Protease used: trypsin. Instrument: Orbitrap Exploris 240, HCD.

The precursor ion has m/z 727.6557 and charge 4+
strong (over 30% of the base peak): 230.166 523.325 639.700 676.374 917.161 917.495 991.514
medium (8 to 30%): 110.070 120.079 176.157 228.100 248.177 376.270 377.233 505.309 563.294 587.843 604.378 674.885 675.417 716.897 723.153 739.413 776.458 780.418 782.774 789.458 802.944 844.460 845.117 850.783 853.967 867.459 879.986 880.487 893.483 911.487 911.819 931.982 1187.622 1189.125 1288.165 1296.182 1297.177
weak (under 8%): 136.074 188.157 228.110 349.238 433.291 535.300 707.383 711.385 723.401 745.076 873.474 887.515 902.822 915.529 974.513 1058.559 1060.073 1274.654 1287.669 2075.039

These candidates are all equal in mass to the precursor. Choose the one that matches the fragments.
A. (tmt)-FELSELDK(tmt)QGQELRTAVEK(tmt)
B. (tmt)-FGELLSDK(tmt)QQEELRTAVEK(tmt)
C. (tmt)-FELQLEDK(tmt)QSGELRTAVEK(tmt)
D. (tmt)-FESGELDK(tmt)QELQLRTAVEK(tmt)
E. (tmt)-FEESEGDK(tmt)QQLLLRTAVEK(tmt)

Option B: (tmt)-FGELLSDK(tmt)QQEELRTAVEK(tmt).

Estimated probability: 99%
Explained peaks:
y1 376.270
y2 505.309
y3 604.378
y4 675.417
y5 776.458
y7++ 523.325
y8++ 587.843
y11++ 780.418
y12+++ 639.700
y14++ 1060.073
y18+++ 844.460
b1 377.233
b3 563.294
b4 676.374
b5 789.458
b7 991.514
b8++ 674.885
b10++ 802.944
b11++ 867.459
b12++ 931.982
b14+++ 711.385
y6-NH3 915.529
y10-H2O++ 707.383
a1 349.238
a3 535.300
parent-H2O++++ 723.153
parent-NH3++++ 723.401
immonium F 120.079
cleaved tag 230.166